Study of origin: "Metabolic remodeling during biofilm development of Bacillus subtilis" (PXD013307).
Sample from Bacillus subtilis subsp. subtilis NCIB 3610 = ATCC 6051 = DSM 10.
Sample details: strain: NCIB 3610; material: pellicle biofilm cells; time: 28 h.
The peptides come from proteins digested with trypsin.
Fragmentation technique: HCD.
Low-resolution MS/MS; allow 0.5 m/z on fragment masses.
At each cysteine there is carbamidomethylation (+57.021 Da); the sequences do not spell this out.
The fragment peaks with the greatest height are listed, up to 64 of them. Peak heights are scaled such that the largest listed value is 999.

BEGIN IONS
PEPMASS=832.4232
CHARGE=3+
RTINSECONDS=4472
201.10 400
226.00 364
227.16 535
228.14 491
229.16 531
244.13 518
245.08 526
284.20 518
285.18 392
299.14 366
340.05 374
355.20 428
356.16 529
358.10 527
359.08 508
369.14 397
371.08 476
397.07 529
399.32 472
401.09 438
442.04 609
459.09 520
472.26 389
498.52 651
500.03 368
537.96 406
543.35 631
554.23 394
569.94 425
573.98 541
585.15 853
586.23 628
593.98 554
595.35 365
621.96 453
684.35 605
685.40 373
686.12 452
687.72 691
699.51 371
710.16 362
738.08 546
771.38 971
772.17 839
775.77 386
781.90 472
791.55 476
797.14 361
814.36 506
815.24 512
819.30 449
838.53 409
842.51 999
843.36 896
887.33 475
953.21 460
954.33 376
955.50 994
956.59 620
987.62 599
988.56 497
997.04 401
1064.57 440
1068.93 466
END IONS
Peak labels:
* 359.08 = y3 +ALR
* 472.26 = y4 +L
* 585.15 = y5 +I
* 684.35 = y6 +V
* 771.38 = y7 +S
* 842.51 = y8 +A
* 955.50 = y9 +L
* 459.09 = b5
* 1068.93 = b20++
* 956.59 = y9 isotope
Candidate sequences: {"DANSAYNTDTQDMLLASVILALR": 0.99}
Calculated monoisotopic mass: 2494.2374 Da | Precursor error: +4.2 ppm | Matched intensity: 21% | Bond coverage: 8 of 22 | Species: Bacillus subtilis